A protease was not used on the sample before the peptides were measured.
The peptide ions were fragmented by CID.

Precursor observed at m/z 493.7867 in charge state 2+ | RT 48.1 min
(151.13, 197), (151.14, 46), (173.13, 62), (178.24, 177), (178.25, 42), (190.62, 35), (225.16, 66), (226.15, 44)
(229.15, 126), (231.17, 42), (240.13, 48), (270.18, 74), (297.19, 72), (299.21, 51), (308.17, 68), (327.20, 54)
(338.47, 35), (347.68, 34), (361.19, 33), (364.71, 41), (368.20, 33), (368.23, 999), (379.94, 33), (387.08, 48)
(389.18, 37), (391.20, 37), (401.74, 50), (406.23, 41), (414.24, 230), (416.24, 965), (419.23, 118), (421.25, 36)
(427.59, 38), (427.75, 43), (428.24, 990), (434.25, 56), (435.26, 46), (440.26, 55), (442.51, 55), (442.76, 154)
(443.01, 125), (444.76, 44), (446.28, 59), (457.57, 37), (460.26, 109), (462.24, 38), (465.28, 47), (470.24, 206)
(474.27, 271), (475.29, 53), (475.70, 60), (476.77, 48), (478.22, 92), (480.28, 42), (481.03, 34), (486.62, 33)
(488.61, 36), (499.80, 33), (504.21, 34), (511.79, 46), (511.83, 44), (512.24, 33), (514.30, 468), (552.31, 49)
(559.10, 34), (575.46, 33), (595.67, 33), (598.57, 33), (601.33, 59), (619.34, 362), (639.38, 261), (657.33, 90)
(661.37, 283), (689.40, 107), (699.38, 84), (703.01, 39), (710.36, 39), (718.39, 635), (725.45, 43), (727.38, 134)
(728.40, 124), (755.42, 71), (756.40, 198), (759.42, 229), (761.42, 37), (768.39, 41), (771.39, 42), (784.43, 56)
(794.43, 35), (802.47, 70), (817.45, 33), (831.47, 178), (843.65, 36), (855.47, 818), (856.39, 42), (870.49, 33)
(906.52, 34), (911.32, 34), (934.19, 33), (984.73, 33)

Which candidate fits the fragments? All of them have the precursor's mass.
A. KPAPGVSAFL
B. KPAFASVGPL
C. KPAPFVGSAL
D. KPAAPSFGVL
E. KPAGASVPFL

Choice D, KPAAPSFGVL. Matched b and y ions per candidate: 5 for A, 6 for B, 6 for C, 13 for D and 6 for E.

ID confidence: 0.98
Fragment ions:
m/z 368.23: b4
m/z 428.24: b9^2+
m/z 855.47: b9
m/z 619.34: y6
m/z 756.40: b8
m/z 419.23: b9-H2O^2+
m/z 699.38: b7
m/z 270.18: y3-H2O
m/z 297.19: b3
m/z 601.33: y6-H2O
m/z 552.31: b6
m/z 240.13: int PAA
m/z 465.28: b5
m/z 435.26: y4
m/z 226.15: b2
m/z 231.17: y2
m/z 761.42: y8
m/z 389.18: int PSFG